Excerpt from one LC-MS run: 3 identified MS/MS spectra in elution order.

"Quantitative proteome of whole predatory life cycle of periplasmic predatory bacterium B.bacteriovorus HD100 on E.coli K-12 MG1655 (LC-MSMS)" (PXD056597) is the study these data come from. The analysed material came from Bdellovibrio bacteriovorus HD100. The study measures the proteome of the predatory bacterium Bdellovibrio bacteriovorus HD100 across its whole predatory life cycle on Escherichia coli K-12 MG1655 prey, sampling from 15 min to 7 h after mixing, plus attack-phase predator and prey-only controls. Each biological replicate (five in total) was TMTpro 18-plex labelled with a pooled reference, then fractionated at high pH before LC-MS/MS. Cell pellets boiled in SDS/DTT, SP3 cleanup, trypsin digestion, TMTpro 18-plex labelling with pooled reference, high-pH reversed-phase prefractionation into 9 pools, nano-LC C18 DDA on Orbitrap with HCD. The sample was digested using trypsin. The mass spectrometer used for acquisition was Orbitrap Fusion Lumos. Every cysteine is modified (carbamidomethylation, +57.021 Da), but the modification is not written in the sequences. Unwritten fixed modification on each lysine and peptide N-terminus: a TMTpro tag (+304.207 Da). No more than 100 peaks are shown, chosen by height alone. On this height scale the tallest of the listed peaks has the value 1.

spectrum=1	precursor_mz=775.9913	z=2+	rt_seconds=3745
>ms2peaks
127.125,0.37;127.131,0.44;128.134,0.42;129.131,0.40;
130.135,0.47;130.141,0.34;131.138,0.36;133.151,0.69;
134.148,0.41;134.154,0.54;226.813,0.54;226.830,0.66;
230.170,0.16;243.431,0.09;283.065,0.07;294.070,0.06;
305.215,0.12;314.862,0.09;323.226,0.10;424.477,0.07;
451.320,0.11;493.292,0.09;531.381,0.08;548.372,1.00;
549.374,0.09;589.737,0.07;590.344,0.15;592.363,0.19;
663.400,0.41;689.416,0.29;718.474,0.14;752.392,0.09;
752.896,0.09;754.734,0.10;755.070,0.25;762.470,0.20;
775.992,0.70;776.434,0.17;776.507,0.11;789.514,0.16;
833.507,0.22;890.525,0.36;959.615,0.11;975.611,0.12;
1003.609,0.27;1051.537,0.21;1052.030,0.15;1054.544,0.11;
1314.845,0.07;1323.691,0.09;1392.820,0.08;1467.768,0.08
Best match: STVAVAGLPK
Confidence in the match: 0.99
Next best: none found
Molecular formula: C58[13C]14H125N13[15N]4O19
Precursor mass error: -0.5 ppm
Protein match: Putative translation initiation inhibitor (tdcF, Q6MM76)
Fragment annotation:
y1: 451.32
y2: 548.37
y4: 718.47
y5: 789.51
y7: 959.62
b2: 493.29
b3: 592.36
b4: 663.40
b5: 762.47
b6: 833.51
b7: 890.53
b8: 1003.61
a8: 975.61
precursor++: 775.99
whole tag: 305.22
reporter: 127.13
reporter: 127.13
reporter: 128.13
reporter: 129.13
reporter: 130.14
reporter: 130.14
reporter: 131.14
reporter: 133.15
reporter: 134.15
reporter: 134.15
y2 13C: 549.37

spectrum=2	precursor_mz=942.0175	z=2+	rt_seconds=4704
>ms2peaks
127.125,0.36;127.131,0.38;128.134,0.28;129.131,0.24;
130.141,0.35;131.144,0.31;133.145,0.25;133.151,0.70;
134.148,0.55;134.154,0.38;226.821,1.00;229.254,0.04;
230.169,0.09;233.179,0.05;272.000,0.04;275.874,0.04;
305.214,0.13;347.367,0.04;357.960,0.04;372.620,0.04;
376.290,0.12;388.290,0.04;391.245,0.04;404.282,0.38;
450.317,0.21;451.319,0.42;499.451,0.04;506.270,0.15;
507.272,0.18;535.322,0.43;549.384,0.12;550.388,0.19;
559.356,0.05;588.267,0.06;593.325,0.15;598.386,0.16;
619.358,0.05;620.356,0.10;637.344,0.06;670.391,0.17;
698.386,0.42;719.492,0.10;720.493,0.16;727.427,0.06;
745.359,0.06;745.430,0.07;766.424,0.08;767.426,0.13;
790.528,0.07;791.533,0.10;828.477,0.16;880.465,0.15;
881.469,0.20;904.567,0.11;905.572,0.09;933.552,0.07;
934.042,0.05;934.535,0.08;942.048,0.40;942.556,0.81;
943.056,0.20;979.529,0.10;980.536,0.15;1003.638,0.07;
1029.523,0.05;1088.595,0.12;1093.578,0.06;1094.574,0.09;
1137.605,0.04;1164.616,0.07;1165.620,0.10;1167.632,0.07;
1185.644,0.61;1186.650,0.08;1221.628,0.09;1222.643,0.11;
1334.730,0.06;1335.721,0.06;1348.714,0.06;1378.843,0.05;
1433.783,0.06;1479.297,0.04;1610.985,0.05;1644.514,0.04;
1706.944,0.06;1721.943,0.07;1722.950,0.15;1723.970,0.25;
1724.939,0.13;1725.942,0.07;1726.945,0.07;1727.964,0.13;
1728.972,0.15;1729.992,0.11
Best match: VMYPPYTEFK
Confidence in the match: 0.99
Next best: none found
Molecular formula: C78[13C]14H137N13[15N]4O22S
Precursor mass error: +0.5 ppm
Protein match: Aldehyde dehydrogenase (aldH, Q6MKW1)
Fragment annotation:
y1: 451.32
y2: 598.39
y3: 727.43
y4: 828.48
y6: 1088.60
y7: 1185.64
y7++: 593.33
y8: 1348.71
b1: 404.28
b2: 535.32
b3: 698.39
y7-H2O: 1167.63
a1: 376.29
a3: 670.39
int PPYTE: 588.27
whole tag: 305.21
reporter: 127.13
reporter: 127.13
reporter: 128.13
reporter: 129.13
reporter: 130.14
reporter: 131.14
reporter: 133.15
reporter: 133.15
reporter: 134.15
reporter: 134.15
y7 13C: 1186.65

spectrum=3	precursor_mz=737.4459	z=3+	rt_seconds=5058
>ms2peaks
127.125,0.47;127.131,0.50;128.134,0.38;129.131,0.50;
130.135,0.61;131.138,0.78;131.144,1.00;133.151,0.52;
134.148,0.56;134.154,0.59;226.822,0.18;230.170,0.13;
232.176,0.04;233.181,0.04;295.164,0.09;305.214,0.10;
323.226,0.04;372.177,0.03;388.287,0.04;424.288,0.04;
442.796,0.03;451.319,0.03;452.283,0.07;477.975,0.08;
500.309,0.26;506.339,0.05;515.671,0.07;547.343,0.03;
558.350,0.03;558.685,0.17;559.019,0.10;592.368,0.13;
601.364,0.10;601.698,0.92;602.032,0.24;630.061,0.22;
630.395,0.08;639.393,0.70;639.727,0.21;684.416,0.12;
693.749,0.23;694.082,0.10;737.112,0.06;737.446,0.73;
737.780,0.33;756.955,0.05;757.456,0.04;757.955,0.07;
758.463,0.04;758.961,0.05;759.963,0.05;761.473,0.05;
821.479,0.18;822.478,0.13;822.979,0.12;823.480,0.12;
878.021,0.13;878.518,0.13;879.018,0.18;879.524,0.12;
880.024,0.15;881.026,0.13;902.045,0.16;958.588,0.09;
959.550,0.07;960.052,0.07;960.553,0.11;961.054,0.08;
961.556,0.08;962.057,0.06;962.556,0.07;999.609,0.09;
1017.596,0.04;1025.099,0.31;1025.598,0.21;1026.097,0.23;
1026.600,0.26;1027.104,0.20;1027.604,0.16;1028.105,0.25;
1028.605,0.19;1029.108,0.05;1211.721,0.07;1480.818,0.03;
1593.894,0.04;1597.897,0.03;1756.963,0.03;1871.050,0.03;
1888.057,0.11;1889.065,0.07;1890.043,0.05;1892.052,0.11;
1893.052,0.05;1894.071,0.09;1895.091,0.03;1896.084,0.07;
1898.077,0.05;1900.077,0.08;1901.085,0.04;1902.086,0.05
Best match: FKDKIEELYL
Confidence in the match: 0.90
Next best: none found
Molecular formula: C86[13C]21H171N15[15N]6O27
Precursor mass error: -1.0 ppm
Protein match: Long-chain fatty-acid-CoA ligase (Bd3149, Q6MIK6)
Fragment annotation:
y2: 295.16
y7: 1211.72
b1: 452.28
b2++: 442.80
b3: 999.61
b3++: 500.31
b7++: 902.05
b8++: 958.59
a1: 424.29
precursor+++: 737.45
whole tag: 305.21
reporter: 127.13
reporter: 127.13
reporter: 128.13
reporter: 129.13
reporter: 130.14
reporter: 131.14
reporter: 131.14
reporter: 133.15
reporter: 134.15
reporter: 134.15
precursor+++ 13C: 737.78